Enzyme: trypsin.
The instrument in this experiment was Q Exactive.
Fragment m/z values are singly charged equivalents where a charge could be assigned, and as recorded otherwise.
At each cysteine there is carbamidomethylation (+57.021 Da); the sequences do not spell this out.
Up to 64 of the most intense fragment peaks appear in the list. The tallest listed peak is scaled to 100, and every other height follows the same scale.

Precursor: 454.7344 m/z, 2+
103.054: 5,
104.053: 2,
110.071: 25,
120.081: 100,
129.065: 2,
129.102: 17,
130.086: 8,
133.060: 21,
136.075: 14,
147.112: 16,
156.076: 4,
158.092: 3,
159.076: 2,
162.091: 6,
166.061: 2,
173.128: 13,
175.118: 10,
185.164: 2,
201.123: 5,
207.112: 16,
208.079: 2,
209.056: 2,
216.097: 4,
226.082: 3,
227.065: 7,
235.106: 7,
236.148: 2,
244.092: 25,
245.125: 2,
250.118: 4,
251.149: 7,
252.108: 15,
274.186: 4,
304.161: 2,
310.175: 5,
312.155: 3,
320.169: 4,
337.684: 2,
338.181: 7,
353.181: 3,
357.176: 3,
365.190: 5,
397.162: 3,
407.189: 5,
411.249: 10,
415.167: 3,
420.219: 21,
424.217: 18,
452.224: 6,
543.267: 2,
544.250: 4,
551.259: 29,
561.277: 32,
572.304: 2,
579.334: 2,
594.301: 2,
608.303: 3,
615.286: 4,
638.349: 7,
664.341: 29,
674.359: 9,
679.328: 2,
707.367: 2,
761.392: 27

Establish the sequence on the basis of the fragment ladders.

For precursor m/z 454.7344 and charge 2+: neutral mass 907.454 Da.

y ions: C-terminus first, starting mass water plus a proton (19.018):
y1 147.112: +128.094 = K
y2 310.175: +163.063 = Y
y3 424.217: +114.042 = N
y4 561.277: +137.060 = H
y5 674.359: +113.082 = L/I
y6 761.392: +87.033 = S
Taking the last y ion from MH+ leaves 147.07 = F

It matches FSIHNYK, which is 907.455 Da by calculation. The steps do not tell L from I, so the letters chosen there are not shown by the ladders.

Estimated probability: 99%
Peaks accounted for:
m/z 110.071: imm(H)
m/z 120.081: imm(F)
m/z 129.102: y1-H2O
m/z 130.086: y1-NH3
m/z 136.075: imm(Y)
m/z 147.112: y1
m/z 173.128: internal SI-CO
m/z 201.123: internal SI
m/z 207.112: a2
m/z 235.106: b2
m/z 251.149: internal IH
m/z 252.108: internal HN
m/z 310.175: y2
m/z 320.169: internal SIH-H2O
m/z 337.684: y5^2
m/z 338.181: internal SIH
m/z 365.190: internal IHN
m/z 407.189: y3-NH3
m/z 424.217: y3
m/z 452.224: internal SIHN
m/z 543.267: y4-H2O
m/z 544.250: y4-NH3
m/z 561.277: y4
m/z 674.359: y5
m/z 761.392: y6